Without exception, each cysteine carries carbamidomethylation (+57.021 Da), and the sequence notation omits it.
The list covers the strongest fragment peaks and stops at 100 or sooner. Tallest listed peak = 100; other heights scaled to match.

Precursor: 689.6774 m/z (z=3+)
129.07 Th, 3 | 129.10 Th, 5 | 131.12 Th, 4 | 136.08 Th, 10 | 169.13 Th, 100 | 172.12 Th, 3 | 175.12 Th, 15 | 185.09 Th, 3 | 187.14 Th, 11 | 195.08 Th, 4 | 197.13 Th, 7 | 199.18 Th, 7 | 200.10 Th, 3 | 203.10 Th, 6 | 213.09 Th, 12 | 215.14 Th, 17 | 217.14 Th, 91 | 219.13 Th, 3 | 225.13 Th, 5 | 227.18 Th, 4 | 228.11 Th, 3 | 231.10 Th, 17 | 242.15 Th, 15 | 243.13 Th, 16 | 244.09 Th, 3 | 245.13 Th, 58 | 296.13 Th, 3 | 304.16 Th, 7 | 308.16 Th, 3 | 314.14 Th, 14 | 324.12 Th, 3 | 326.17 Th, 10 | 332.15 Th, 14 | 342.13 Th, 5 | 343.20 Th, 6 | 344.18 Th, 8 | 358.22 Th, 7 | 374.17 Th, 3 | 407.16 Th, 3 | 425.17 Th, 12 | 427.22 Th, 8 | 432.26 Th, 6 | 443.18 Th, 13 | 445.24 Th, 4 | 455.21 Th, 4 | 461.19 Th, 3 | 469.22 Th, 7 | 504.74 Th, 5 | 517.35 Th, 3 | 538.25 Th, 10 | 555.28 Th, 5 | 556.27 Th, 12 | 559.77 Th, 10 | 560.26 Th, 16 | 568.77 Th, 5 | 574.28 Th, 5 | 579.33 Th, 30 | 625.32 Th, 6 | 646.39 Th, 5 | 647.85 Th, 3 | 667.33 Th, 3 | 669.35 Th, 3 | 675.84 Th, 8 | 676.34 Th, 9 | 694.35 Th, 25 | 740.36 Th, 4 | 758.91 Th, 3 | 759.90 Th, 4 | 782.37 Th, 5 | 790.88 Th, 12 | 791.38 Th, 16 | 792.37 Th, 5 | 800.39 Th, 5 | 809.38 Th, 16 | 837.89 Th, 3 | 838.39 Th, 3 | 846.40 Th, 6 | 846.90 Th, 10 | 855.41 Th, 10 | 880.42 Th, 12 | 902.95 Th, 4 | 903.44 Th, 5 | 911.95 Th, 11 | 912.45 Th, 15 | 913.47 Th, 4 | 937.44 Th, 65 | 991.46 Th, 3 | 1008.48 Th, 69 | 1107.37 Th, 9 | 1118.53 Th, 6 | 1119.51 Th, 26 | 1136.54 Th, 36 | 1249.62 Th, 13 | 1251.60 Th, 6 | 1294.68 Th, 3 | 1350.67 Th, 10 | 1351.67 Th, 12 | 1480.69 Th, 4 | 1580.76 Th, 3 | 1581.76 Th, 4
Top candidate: LMLQ(deam)TETIQAGADDFKER 98%
Modified residues: deamidation on Q4; Elemental formula: C88H143N23O32S; Theoretical neutral mass: 2065.9990 Da; Precursor error: +5.5 ppm; Bonds covered: 16 of 17; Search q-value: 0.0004; Organism: Homo sapiens; Neutral mass: 2066.010 Da; Stretches of unproven order: L1-M2
Peaks accounted for:
  217.14 a2
  1008.48 y9
  937.44 y8
  245.13 b2
  1136.54 y10
  579.33 y4
  1119.51 y10-17
  694.35 y5
  231.10 int. Q(deam)T
  215.14 int. TI
  809.38 y6
  791.38 y14(2+) 13C
  560.26 y10-17(2+)
  243.13 int. LQ(deam)
  242.15 int. IQ
  175.12 y1
  912.45 y16(2+) 13C
  314.14 int. TET-18
  332.15 int. TET
  1249.62 y11
  790.88 y14(2+)
  213.09 int. Q(deam)T-18
  1351.67 y12 13C
  880.42 y7
  187.14 int. TI-28
  911.95 y16(2+)
  326.17 int. LQ(deam)T-18
  1350.67 y12
  846.90 y15-17(2+)
  855.41 y15(2+)
  559.77 y10-18(2+)
  676.34 y12(2+) 13C
  675.84 y12(2+)
  344.18 int. LQ(deam)T
  197.13 int. TI-18
  358.22 b3
  304.16 y2
  469.22 y8(2+)
  432.26 y3
  846.40 y15-18(2+)
  1118.53 y10-18
  343.20 int. TIQ
  625.32 y11(2+)
  203.10 int. Q(deam)T-28
  504.74 y9(2+)
  782.37 y14-17(2+)
  568.77 y10(2+)
  903.44 y16-17(2+)
  800.39 b7-18
  740.36 y13(2+)
  1581.76 y14 13C
  902.95 y16-18(2+)
  913.47 b8-18
  1580.76 y14
  129.07 int. AG
  991.46 y9-17
  667.33 y12-17(2+)
  461.19 int. Q(deam)TET
  200.10 int. QA
  244.09 int. GAD
  374.17 int. MLQ(deam)

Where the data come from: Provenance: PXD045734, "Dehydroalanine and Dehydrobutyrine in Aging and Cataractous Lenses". Biological source: Homo sapiens. Conditions of this sample: material: lens fiber cells; extract: urea-insoluble fraction; lens region: inner nucleus. The digest was prepared with trypsin. Instrument = Q Exactive; fragmentation = HCD.